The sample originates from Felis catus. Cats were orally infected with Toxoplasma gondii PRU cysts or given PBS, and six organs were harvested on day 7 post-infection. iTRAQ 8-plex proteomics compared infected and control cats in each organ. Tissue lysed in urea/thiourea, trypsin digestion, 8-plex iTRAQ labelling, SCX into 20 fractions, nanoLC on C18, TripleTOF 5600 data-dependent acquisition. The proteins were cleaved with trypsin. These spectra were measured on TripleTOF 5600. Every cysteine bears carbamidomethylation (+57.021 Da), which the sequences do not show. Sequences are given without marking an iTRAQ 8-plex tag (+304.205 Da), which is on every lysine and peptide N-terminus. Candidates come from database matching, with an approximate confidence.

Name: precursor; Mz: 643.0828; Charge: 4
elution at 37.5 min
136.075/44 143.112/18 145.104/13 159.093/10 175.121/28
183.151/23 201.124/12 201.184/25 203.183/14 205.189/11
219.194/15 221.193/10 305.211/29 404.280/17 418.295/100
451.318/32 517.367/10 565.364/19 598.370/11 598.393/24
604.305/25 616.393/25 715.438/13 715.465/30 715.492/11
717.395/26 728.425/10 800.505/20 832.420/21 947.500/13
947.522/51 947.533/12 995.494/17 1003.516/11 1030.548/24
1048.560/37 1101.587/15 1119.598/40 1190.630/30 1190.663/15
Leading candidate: RGTGGVDTAAVADVYDISNIDR
Confidence: very likely, 90%
Alternative assignments: none close
Modifications: only the fixed ones | Theoretical neutral mass: 2568.3087 Da | Backbone bonds with an ion: 9 of 21 | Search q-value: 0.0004 | Precursor neutral mass: 2568.302 Da | Order not shown by the fragments: R1-D7, V11-V14, S18-D21
Peak labels:
* 947.522 = b7
* 136.075 = Imm-Y
* 1119.598 = b9
* 1048.560 = b8
* 1190.630 = b10
* 305.211 = cleaved tag
* 175.121 = y1
* 717.395 = y6
* 604.305 = y5
* 1030.548 = b8-H2O
* 832.420 = y7
* 995.494 = y8
* 1101.587 = b9-H2O